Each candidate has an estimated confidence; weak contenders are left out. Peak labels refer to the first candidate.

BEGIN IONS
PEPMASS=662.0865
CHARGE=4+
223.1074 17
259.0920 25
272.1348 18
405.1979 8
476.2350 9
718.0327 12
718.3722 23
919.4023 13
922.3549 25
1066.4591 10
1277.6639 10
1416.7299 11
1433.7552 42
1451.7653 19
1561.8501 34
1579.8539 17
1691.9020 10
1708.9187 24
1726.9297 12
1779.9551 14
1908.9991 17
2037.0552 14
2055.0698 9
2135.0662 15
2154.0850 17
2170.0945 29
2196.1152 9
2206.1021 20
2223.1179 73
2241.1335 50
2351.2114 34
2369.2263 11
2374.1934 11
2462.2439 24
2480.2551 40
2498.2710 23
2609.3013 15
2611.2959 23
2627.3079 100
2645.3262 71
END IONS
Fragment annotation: y3 (405.1979) | y4 (476.2350) | y8 (919.4023) | y9 (1066.4591) | y19 (2374.1934) | b2 (272.1348) | b11 (1451.7653) | b12 (1579.8539) | b13 (1726.9297) | b16 (2055.0698) | b17 (2170.0945) | b18 (2241.1335) | b19 (2369.2263) | b20 (2498.2710) | y2-H2O (259.0920) | b11-H2O (1433.7552) | b12-H2O (1561.8501) | b13-H2O (1708.9187) | b14-H2O (1779.9551) | b15-H2O (1908.9991) | b16-H2O (2037.0552) | b18-H2O (2223.1179) | b19-H2O (2351.2114) | b20-H2O (2480.2551) | p (2645.3262)
Candidates: {"RDRRIYANMFKKFAEQDAKEE": "probable, 90%"}
Modified residues: none; Formula: C115H181N35O35S; From protein: Peptidyl-prolyl cis-trans isomerase FKBP5 (FKBP5, Q13451); Residues: 404-424; Precursor neutral mass: 2644.317 Da

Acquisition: This sample is of Homo sapiens origin. Experimental condition: strain: HEK 293T cells (expression host); material: purified recombinant Sgk3 protein; extract: GluC digest. The enzyme used for digestion was Glu-C. The mass spectrometer was Q Exactive. The peak lists were processed by MaxQuant, which moves fragments of known charge to their 1+ m/z.